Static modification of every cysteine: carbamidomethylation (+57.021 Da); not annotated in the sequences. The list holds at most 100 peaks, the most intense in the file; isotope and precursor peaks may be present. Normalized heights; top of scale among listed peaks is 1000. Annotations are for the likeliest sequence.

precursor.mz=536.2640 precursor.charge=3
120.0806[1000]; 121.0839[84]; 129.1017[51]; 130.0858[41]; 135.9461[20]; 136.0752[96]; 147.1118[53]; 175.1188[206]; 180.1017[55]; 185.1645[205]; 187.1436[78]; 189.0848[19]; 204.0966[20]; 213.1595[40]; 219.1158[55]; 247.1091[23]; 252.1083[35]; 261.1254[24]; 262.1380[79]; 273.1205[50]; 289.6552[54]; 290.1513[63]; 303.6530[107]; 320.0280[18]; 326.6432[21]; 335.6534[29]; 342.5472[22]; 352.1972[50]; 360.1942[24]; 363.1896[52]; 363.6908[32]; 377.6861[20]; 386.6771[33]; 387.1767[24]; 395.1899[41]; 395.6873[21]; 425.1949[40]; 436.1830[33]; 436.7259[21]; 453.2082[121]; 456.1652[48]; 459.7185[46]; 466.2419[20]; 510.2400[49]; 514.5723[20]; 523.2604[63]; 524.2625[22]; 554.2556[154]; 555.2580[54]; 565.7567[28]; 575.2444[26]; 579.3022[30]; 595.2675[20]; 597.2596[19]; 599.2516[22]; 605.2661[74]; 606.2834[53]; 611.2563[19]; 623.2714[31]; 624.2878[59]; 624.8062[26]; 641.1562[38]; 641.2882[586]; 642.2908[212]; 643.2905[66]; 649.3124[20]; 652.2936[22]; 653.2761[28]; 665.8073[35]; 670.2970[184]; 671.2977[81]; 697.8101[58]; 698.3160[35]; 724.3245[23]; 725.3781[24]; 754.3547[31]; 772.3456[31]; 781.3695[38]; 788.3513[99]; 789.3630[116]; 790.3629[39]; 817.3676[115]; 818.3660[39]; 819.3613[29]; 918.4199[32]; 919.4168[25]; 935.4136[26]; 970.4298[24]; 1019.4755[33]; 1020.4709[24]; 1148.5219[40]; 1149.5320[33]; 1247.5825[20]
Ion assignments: 185.1645 is a2, 136.0752 is imm Y, 262.1380 is y2, 624.2878 is y10(2+), 697.8101 is y11(2+), 147.1118 is y1, 129.1017 is y1-H2O, 510.2400 is y8(2+), 459.7185 is y7(2+), 130.0858 is y1-NH3, 213.1595 is b2, 1148.5219 is y9, 425.1949 is y3, 781.3695 is y6, 698.3160 is y11(2+) 13C, 1149.5320 is y9 13C, 1019.4755 is y8, 918.4199 is y7, 754.3547 is y12(2+), 565.7567 is y9-H2O(2+), 919.4168 is y7 13C, 1020.4709 is y8 13C, 360.1942 is b3, 649.3124 is y5-H2O, 1247.5825 is y10, 204.0966 is y3-H2O(2+)
Proposed peptide: VLM(ox)VETHNEIYDK
Reliability: 0.99
Theoretical neutral mass: 1605.7709 Da | Precursor mass error: -0.4 ppm | Neutral mass: 1605.770 Da

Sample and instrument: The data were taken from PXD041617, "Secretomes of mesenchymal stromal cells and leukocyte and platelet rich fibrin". Organism(s): Homo sapiens. Sample conditions: material: L-PRF conditioned medium; extract: conditioned medium, 3 kDa ultrafiltration. Proteins were cut into peptides with trypsin. Recorded with HCD fragmentation (instrument: LTQ Orbitrap Elite).